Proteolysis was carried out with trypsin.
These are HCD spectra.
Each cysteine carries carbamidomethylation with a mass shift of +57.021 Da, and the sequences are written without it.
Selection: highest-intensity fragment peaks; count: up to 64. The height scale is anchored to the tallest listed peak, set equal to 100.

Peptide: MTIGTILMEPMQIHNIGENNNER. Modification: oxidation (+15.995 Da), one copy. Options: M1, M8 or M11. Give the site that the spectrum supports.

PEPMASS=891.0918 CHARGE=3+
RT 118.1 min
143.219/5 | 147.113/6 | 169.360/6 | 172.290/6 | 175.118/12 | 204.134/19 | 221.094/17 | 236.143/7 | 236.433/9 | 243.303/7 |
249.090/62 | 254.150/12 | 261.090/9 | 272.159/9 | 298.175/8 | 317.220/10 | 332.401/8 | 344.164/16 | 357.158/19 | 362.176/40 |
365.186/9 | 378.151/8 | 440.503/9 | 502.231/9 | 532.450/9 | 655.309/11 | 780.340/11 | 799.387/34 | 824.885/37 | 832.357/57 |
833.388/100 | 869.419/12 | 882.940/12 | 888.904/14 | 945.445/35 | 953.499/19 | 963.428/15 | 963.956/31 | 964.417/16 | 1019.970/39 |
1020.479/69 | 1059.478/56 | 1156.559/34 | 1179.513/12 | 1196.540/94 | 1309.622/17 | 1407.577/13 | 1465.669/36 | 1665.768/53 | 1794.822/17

Checked against b2 at 249.090, b3 at 362.176 and y17++ at 1019.970: M1 fits, no fit for M8. The evidence from b2 at 249.090, y14++ at 833.388 and y14 at 1665.768 fits M1 and not M11. M[Oxidation]TIGTILMEPMQIHNIGENNNER, modified at M1.

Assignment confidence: very strong
Peak identities: 175.118: y1, 221.094: a2, 249.090: b2, 254.150: int TIG-H2O, 261.090: int ME, 272.159: int TIG, 298.175: b3-CH4SO, 344.164: b3-H2O, 357.158: int PMQ, 362.176: b3, 502.231: b5-H2O, 655.309: y11++, 824.885: y14-NH3++, 832.357: y7, 833.388: y14++, 888.904: y15-H2O++, 945.445: y8, 963.428: y16++, 1019.970: y17++, 1020.479: y17++ 13C, 1059.478: y9, 1179.513: y10-NH3, 1196.540: y10, 1309.622: y11, 1665.768: y14, 1794.822: y15